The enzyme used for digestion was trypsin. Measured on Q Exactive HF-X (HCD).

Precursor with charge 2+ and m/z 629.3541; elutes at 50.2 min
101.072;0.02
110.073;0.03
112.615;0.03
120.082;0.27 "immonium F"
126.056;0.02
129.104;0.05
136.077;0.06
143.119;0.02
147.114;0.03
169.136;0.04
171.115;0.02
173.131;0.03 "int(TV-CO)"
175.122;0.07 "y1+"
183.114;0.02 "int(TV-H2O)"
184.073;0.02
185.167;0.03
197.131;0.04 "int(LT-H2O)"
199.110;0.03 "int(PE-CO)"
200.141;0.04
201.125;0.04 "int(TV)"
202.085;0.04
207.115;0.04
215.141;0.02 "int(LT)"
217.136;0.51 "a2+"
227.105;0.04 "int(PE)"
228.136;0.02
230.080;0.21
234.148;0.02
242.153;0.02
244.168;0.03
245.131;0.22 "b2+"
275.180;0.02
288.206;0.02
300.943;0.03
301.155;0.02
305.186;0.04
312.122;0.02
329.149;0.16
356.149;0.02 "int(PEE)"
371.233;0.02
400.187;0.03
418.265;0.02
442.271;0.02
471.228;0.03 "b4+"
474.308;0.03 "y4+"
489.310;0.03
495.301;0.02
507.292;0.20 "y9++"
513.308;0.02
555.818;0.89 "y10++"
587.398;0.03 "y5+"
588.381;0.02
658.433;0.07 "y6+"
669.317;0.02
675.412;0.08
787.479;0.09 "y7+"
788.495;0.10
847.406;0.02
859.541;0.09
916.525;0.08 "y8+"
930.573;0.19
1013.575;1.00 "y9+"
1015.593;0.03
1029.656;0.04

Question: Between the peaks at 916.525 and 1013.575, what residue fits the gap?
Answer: gap=97.050; residue=proline (P); residue mass=97.053

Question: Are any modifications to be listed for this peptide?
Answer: No, none.

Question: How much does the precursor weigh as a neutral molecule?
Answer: (m/z − 1.00728) × 2 = 1256.694 Da.

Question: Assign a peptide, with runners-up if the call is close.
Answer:
1) FPPEEALTVVR - secure
Looks chimeric with: NDVAALSVAIASK, 2+, precursor 629.86. Ions: 147.114 is y1+; 230.080 is b2+; 234.148 is y2+; 305.186 is y3+; 329.149 is b3+; 400.187 is b4+; 489.310 is y5+; 588.381 is y6+; 675.412 is y7+; 788.495 is y8+; 930.573 is y10+